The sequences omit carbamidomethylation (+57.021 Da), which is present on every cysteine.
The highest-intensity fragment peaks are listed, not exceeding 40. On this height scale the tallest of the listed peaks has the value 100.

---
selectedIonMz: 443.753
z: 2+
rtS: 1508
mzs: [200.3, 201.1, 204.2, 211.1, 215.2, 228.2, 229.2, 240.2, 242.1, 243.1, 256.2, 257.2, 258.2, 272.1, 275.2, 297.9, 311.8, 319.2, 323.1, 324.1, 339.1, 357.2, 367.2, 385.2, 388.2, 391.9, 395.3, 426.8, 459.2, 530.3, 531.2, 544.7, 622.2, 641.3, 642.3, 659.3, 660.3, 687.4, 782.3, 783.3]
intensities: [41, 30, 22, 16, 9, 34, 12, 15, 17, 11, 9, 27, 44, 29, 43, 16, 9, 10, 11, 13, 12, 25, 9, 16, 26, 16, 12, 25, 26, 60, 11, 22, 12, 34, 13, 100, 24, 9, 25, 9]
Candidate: NLEAAIQK (very strong)
Mods: none | Molecular formula: C38H67N11O13 | Matched intensity: 51% | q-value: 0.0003 | Residues whose order the peaks leave open: N1-L2, Q7-K8
Labelled peaks: 659.3 y6, 530.3 y5, 258.2 y2-NH3, 275.2 y2, 200.3 a2, 228.2 b2, 388.2 y3, 459.2 y4, 357.2 b3, 660.3 y6 13C, 211.1 b2-NH3, 339.1 b3-H2O, 531.2 y5 13C

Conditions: The sample originates from Bacillus subtilis subsp. subtilis NCIB 3610 = ATCC 6051 = DSM 10. Sample details: strain: NCIB 3610; material: pellicle biofilm cells; time: 28 h. The protein sample was treated with trypsin for digestion. The spectra were recorded with HCD fragmentation. Fragment m/z values are accurate only to about 0.5.